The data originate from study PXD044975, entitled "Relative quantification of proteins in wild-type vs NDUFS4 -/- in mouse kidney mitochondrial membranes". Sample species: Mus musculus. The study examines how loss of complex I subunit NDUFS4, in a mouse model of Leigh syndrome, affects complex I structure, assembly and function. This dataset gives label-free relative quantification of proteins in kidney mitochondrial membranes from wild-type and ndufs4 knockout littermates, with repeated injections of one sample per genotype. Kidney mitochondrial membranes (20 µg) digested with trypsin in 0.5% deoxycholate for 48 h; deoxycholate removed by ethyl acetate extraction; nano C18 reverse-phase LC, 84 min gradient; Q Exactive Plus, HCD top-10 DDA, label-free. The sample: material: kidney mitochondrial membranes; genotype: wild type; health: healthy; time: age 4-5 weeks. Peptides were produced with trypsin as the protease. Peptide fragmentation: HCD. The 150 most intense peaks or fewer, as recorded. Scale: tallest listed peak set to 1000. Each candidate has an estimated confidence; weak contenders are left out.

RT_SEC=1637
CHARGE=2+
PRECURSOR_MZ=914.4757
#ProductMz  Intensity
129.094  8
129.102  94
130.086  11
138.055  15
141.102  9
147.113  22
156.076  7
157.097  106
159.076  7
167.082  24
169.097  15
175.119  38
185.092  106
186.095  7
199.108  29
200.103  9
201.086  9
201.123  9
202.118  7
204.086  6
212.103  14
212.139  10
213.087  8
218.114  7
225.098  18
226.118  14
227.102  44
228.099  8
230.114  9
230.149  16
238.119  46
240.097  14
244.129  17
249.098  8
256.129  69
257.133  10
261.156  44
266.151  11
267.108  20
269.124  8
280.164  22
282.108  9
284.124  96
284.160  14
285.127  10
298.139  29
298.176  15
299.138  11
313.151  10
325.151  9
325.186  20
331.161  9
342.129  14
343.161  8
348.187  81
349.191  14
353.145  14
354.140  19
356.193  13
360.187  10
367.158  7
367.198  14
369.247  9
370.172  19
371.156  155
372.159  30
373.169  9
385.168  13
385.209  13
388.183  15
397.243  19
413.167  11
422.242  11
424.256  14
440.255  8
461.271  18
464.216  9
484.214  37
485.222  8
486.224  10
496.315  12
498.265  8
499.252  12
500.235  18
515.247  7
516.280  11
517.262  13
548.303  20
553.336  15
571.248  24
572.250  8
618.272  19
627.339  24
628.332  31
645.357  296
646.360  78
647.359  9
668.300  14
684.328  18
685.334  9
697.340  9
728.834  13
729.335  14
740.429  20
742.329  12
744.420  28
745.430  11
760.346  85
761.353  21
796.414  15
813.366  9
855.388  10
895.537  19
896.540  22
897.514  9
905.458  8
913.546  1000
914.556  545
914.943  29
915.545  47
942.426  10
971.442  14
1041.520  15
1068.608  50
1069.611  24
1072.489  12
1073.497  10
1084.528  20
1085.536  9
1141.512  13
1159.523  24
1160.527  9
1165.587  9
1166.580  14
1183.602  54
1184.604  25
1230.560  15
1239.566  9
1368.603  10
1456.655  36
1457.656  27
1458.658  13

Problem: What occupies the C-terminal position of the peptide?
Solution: Lysine, i.e. K.

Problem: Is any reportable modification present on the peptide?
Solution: None to report.

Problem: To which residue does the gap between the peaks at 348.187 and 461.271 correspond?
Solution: The gap equals 113.084 and corresponds to leucine or isoleucine (L/I), which has a residue mass of 113.084.

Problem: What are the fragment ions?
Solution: 129.102: y1-H2O+; 130.086: y1-NH3+; 147.113: y1+; 202.118: a3+; 212.103: b3-H2O+; 230.114: b3+; 244.129: y2-NH3+; 261.156: y2+; 266.151: internal VPS-H2O; 269.124: b4-H2O+; 280.164: internal PSI-H2O; 284.160: internal VPS; 298.176: internal PSI; 325.186: internal PNL; 331.161: y3-NH3+; 342.129: internal EDP; 348.187: y3+; 349.191: y3+ iso1; 360.187: a5+; 370.172: b5-H2O+; 373.169: internal KED; 385.209: internal PSIS; 388.183: b5+; 397.243: internal LVPS; 424.256: internal PNLV; 461.271: y4+; 486.224: b10++; 498.265: b6-H2O+; 499.252: b6-NH3+; 516.280: b6+; 548.303: y5+; 627.339: y6-H2O+; 628.332: y6-NH3+; 645.357: y6+; 646.360: y6+ iso1; 647.359: y6+ iso2; 742.329: b8-H2O+; 744.420: y7+; 745.430: y7+ iso1; 760.346: b8+; 761.353: b8+ iso1; 971.442: b10+; 1068.608: y10+; 1069.611: y10+ iso1; 1084.528: b11+; 1085.536: b11+ iso1; 1165.587: b12-H2O+; 1183.602: b12+; 1184.604: b12+ iso1

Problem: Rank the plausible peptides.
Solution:
* AASGTKEDPNLVPSISNK, 0.99

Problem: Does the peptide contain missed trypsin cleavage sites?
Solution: Missed cleavages: 1; C-terminal to K6.